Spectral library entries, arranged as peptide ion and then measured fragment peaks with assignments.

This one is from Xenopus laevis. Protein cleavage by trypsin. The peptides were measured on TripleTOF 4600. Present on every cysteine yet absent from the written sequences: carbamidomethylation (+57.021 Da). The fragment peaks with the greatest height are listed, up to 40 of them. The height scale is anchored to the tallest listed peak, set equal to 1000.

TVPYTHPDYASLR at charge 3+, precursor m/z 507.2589
1) {201.121, 46} (b2+)
2) {221.123, 20}
3) {233.126, 63}
4) {250.129, 20}
5) {358.192, 40}
6) {362.172, 55} (internal PYT)
7) {386.126, 22}
8) {430.174, 52}
9) {471.230, 63} (y8-NH3++)
10) {481.218, 26}
11) {499.236, 89} (internal PYTH)
12) {530.279, 72} (y9++)
13) {573.313, 26}
14) {609.340, 148} (y5+)
15) {614.261, 20}
16) {706.352, 20} (y6-H2O+)
17) {711.344, 33}
18) {724.388, 46}
19) {775.437, 41}
20) {803.426, 20} (y7-H2O+)
21) {815.453, 20}
22) {821.424, 521} (y7+)
23) {821.435, 103}
24) {822.018, 15}
25) {829.345, 13}
26) {830.401, 10}
27) {840.423, 13}
28) {905.440, 31}
29) {958.470, 90} (y8+)
30) {958.501, 59}
31) {1013.471, 48}
32) {1015.462, 44}
33) {1041.506, 13} (y9-H2O+)
34) {1059.541, 52} (y9+)
35) {1222.605, 89} (y10+)
36) {1301.649, 39} (y11-H2O+)
37) {1319.647, 1000} (y11+)
38) {1319.655, 361}
39) {1722.812, 16}
Confidence: 99%

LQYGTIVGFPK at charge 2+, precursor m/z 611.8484
1) {214.150, 65}
2) {225.135, 65}
3) {226.151, 44}
4) {227.094, 33}
5) {242.150, 296} (b2+)
6) {244.166, 275} (y2+)
7) {247.119, 43}
8) {254.137, 46}
9) {277.113, 43}
10) {391.239, 61} (y3+)
11) {405.209, 43} (b3+)
12) {415.166, 105}
13) {433.174, 94}
14) {448.259, 144} (y4+)
15) {462.230, 33} (b4+)
16) {472.211, 33}
17) {494.297, 60}
18) {500.280, 78}
19) {528.254, 43}
20) {547.318, 166} (y5+)
21) {576.318, 47}
22) {601.358, 54}
23) {607.323, 57}
24) {618.315, 43}
25) {621.303, 33}
26) {636.352, 33}
27) {639.327, 33}
28) {660.396, 72} (y6+)
29) {678.405, 54}
30) {684.357, 33}
31) {710.394, 36}
32) {720.379, 68}
33) {761.475, 54}
34) {818.480, 271} (y8+)
35) {922.469, 141}
36) {981.558, 1000} (y9+)
37) {1021.505, 36}
38) {1022.542, 43}
39) {1091.577, 177} (y10-H2O+)
40) {1109.617, 43} (y10+)
Confidence: 99%

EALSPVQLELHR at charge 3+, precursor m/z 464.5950
1) {243.149, 18}
2) {266.150, 25}
3) {268.165, 66}
4) {284.159, 15}
5) {296.157, 102}
6) {312.182, 61} (y2+)
7) {325.186, 67} (internal PVQ)
8) {331.199, 70}
9) {355.206, 54}
10) {365.186, 47}
11) {383.193, 137} (b4-H2O+)
12) {389.220, 32} (y6-H2O++)
13) {397.904, 18} (y10+++)
14) {398.233, 48} (y6++)
15) {425.263, 127} (y3+)
16) {458.612, 33}
17) {462.238, 32}
18) {487.780, 43} (y8-NH3++)
19) {530.801, 16} (y9-H2O++)
20) {554.308, 136} (y4+)
21) {579.325, 16}
22) {667.392, 301} (y5+)
23) {761.420, 15}
24) {777.454, 39}
25) {778.429, 73} (y6-NH3+)
26) {778.444, 111}
27) {795.452, 366} (y6+)
28) {859.486, 15}
29) {894.520, 64} (y7+)
30) {894.523, 127}
31) {904.507, 16}
32) {905.504, 19}
33) {991.575, 1000} (y8+)
34) {991.578, 26}
35) {1061.590, 23} (y9-NH3+)
36) {1078.609, 514} (y9+)
37) {1078.622, 65}
38) {1191.685, 154} (y10+)
39) {1262.788, 15}
40) {1355.773, 63}
Confidence: 99%

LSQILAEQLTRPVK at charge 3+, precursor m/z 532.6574
1) {216.098, 168} (internal SQ)
2) {267.167, 45}
3) {298.193, 51}
4) {311.163, 88}
5) {329.176, 168} (b3+)
6) {338.208, 88}
7) {339.200, 50}
8) {343.219, 88}
9) {371.241, 63} (internal LTR)
10) {472.286, 54}
11) {499.328, 122} (y4+)
12) {521.315, 289} (y9++)
13) {537.320, 50}
14) {555.286, 88}
15) {582.366, 82} (y5-H2O+)
16) {600.390, 176} (y5+)
17) {629.320, 54}
18) {713.470, 198} (y6+)
19) {732.922, 87} (y13-H2O++)
20) {733.446, 104}
21) {812.473, 63}
22) {824.505, 50} (y7-NH3+)
23) {841.523, 222} (y7+)
24) {895.484, 38}
25) {925.558, 50}
26) {935.586, 50}
27) {970.575, 239} (y8+)
28) {970.593, 164}
29) {1024.578, 63} (y9-NH3+)
30) {1041.628, 457} (y9+)
31) {1154.697, 945} (y10+)
32) {1267.788, 618} (y11+)
33) {1308.850, 58}
34) {1378.835, 223} (y12-NH3+)
35) {1395.848, 706} (y12+)
36) {1447.814, 93}
37) {1482.877, 1000} (y13+)
38) {1492.866, 126}
39) {1577.919, 192}
40) {1595.960, 310} (precursor+)
Confidence: 99%